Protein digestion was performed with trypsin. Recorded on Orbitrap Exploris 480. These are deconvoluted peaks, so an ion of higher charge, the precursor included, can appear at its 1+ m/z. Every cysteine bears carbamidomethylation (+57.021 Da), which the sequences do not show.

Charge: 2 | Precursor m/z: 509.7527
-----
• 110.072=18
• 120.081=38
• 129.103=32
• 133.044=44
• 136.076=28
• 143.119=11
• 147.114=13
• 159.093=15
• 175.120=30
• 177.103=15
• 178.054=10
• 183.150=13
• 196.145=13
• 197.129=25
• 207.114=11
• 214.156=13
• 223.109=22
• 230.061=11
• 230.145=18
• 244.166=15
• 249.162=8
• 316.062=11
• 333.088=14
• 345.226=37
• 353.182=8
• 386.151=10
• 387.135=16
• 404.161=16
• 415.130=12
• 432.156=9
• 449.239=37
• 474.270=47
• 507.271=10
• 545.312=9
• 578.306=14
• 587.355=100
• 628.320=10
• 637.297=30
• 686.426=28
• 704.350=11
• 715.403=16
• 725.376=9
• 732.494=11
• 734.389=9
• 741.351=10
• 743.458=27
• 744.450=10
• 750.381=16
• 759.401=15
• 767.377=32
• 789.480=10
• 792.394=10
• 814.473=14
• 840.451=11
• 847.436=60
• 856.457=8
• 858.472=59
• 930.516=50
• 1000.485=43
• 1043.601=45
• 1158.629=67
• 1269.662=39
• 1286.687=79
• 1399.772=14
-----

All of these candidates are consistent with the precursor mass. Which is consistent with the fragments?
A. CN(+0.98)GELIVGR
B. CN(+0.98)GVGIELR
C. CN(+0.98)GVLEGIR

CN(+0.98)GVLEGIR (C). b and y ions with a match: 4 for A, 6 for B and 8 for C.

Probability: 98%
Ion assignments: y5 = 587.36; y8 = 858.47; y4 = 474.27; a1 = 133.04; y3 = 345.23; y1 = 175.12; y6 = 686.43; a4 = 404.16; b3 = 333.09; b4-NH3 = 415.13; b3-NH3 = 316.06; b4 = 432.16